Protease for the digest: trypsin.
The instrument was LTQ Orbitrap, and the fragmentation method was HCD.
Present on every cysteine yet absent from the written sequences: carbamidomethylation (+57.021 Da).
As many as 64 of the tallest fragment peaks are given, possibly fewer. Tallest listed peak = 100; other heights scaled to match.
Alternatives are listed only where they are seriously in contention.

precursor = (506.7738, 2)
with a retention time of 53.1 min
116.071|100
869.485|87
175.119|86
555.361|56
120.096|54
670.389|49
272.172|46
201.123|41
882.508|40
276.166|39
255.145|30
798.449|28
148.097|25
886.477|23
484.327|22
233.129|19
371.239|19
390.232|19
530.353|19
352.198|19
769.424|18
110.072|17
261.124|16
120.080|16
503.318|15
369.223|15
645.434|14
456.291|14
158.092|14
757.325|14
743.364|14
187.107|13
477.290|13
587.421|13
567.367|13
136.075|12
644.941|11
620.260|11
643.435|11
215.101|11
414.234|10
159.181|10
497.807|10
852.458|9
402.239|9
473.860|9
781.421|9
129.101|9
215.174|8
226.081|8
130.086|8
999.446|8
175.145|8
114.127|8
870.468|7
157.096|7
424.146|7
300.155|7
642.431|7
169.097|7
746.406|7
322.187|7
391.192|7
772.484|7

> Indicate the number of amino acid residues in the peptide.
It has 9 residues.

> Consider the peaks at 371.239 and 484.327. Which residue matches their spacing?
A residue mass of 113.084, that of leucine or isoleucine (L/I), matches the observed gap of 113.088.

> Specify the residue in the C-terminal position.
Arginine, R.

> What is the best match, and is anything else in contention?
[Dimethyl]-DAQDALVPR
Confidence in the match: good

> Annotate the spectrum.
116.07 = a1, 158.09 = y1-NH3, 175.12 = y1, 187.11 = a2, 215.10 = b2, 255.15 = y2-NH3, 272.17 = y2, 300.16 = int(DAL), 371.24 = y3, 484.33 = y4, 555.36 = y5, 670.39 = y6, 781.42 = y7-NH3, 798.45 = y7, 852.46 = y8-NH3, 869.49 = y8

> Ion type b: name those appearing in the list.
b2.